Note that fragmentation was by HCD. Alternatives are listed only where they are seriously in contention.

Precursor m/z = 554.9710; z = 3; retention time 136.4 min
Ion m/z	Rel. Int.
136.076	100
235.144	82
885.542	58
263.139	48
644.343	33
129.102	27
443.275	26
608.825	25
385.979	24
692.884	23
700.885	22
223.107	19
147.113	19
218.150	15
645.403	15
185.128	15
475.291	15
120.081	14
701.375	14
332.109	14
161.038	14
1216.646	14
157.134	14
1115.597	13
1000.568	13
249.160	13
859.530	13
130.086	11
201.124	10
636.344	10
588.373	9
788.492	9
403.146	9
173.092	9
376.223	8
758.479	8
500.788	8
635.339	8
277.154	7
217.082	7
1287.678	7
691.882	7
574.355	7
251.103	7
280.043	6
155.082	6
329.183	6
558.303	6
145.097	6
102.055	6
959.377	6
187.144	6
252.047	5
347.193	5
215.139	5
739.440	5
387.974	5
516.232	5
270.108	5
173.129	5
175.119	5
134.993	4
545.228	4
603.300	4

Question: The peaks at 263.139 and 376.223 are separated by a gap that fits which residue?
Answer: The residue mass of leucine or isoleucine (L/I) is 113.084, which matches the gap of 113.084.

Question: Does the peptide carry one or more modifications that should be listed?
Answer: No, none.

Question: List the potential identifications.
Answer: VYLATDDPSLLKEAK
Confidence in the match: confident, 99%

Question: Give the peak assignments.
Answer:
mz,ion
102.06,imm E
129.10,y1-H2O
130.09,y1-NH3
136.08,imm Y
145.10,AT-CO internal
147.11,y1
155.08,AT-H2O internal
157.13,LA-CO internal
173.09,AT internal
185.13,LA internal
201.12,y2-NH3
217.08,TD internal
218.15,y2
235.14,a2
249.16,YL-CO internal
263.14,b2
277.15,YL internal
329.18,y3-H2O
332.11,TDD internal
347.19,y3
376.22,b3
403.15,ATDD internal
443.28,y8 2+
475.29,y4
500.79,y9 2+
558.30,y10 2+
588.37,y5
608.83,y11 2+
635.34,y12-H2O 2+
644.34,y12 2+
691.88,y13-H2O 2+
700.89,y13 2+
788.49,y7
885.54,y8
1000.57,y9
1115.60,y10
1216.65,y11
1287.68,y12

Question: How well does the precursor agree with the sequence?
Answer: That is an error of +2.1 ppm, since the calculated m/z is 554.9698.

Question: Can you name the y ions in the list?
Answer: y1, y2, y3, y4, y5, y7, y8, y9, y10, y11, y12 and y13.